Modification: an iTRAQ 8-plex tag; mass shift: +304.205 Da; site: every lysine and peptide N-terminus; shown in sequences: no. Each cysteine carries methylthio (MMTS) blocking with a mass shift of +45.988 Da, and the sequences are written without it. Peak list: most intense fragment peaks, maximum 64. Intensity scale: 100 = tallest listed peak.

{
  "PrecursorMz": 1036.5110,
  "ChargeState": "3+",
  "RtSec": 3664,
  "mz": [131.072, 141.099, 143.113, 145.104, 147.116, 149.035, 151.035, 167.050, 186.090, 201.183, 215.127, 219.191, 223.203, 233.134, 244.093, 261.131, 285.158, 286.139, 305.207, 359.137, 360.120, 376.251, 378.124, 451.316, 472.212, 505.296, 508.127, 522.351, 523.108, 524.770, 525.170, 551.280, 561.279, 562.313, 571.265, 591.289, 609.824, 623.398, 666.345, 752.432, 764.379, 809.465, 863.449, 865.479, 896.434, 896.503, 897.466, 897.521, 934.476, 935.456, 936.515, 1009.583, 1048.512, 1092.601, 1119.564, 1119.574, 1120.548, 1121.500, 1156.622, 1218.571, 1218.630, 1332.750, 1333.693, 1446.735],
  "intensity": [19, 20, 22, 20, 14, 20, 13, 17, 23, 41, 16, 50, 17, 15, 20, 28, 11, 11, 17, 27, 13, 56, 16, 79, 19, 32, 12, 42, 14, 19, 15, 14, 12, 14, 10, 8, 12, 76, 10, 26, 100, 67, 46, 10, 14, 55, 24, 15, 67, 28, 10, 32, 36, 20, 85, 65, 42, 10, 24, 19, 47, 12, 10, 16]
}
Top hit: AEGSDVANAVLDGADCIM[Oxidation]LSGETAK
Estimated probability: 99%
Lower-ranked matches: none
Elemental formula: C114[13C]14H215N33[15N]2O47S3 | Monoisotopic mass: 3106.5082 Da | Mass error: +1.0 ppm | Explained intensity: 53% | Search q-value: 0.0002 | Organism: Homo sapiens | Residues whose order the peaks leave open: S4-D5, L11-D12, G13-I17
Annotation: 764.379 b(5) | 1119.564 b(9) | 451.316 y(1) | 623.398 y(3) | 809.465 y(5) | 934.476 b(7) | 376.251 b(1) | 896.503 y(6) | 1218.630 b(10) | 863.449 b(6) | 522.351 y(2) | 1048.512 b(8) | 1009.583 y(7) | 505.296 b(2) | 752.432 y(4) | 1156.622 y(8) | 244.093 internal DGA | 1446.735 b(12) | 562.313 b(3) | 285.158 internal VAN | 286.139 internal DVA

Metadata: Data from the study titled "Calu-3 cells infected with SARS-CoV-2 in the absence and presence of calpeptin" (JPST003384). Derived from Homo sapiens. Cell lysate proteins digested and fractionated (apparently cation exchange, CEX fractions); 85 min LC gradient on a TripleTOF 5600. Experimental condition: strain: Calu-3; material: cells. Peptides were produced with trypsin as the protease. Spectra from TripleTOF 5600.